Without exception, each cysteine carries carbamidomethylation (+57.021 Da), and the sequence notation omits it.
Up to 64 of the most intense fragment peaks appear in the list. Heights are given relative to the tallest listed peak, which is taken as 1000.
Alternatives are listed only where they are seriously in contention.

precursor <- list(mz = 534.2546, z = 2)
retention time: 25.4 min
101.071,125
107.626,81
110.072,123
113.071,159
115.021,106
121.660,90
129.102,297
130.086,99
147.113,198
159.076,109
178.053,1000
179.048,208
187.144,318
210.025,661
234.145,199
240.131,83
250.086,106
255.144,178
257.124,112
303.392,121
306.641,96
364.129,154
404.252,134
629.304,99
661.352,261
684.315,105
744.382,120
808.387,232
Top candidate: ASTM(+15.99)EQGISK (99%)
PTMs: oxidation on M4
Chemical formula: C42H74N12O18S
Precursor error: -1.7 ppm
Explained intensity: 30%
Bonds covered: 6 of 9
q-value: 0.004
Peak identities: imm. Q at 101.071; y1-18 at 129.102; y1-17 at 130.086; y1 at 147.113; b2 at 159.076; y2 at 234.145; y4 at 404.252; y6 at 661.352; y7 at 808.387

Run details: The digestion used trypsin. The spectra come from Q Exactive, and fragmentation was by HCD.